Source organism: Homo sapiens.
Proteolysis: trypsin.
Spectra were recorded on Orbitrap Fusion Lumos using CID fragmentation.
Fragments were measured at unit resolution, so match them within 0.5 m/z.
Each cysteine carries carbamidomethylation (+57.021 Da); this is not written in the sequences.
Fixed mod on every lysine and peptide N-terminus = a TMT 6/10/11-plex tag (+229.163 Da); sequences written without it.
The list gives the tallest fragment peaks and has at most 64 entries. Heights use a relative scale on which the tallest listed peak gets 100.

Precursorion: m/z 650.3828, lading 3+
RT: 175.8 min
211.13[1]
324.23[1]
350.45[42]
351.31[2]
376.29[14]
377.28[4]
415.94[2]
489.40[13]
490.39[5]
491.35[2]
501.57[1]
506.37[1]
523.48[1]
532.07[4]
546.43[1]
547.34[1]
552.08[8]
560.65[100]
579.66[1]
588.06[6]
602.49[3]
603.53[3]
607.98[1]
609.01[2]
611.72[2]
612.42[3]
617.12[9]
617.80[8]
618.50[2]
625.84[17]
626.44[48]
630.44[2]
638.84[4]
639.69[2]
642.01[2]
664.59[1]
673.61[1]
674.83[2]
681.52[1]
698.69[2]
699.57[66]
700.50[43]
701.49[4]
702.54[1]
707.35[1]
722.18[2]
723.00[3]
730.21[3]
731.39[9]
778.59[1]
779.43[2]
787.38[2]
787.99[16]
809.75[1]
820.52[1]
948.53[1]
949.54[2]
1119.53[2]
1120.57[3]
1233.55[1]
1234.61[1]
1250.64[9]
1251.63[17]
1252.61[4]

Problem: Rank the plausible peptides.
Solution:
#1 YLSNLQNGMPLLK, 99%

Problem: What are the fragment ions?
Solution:
- 350.45: y4^2+
- 376.29: y1
- 377.28: y1 isotope
- 415.94: y5^2+
- 489.40: y2
- 490.39: y2 isotope
- 532.07: b7^2+
- 560.65: b8^2+
- 602.49: y3
- 617.12: b9-H2O^2+
- 625.84: b9^2+
- 699.57: y4
- 731.39: b11^2+
- 787.38: b12^2+
- 948.53: b6
- 1119.53: b8
- 1250.64: b9

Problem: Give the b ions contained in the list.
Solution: b6, b7, b8, b9, b11 and b12.

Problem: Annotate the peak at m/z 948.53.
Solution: m/z: 948.53 | Ion: b6 | Description: the first 6 residues (YLSNLQ), charge 1+

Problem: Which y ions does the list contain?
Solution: y1, y2, y3, y4 and y5.

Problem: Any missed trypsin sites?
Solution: No site was missed.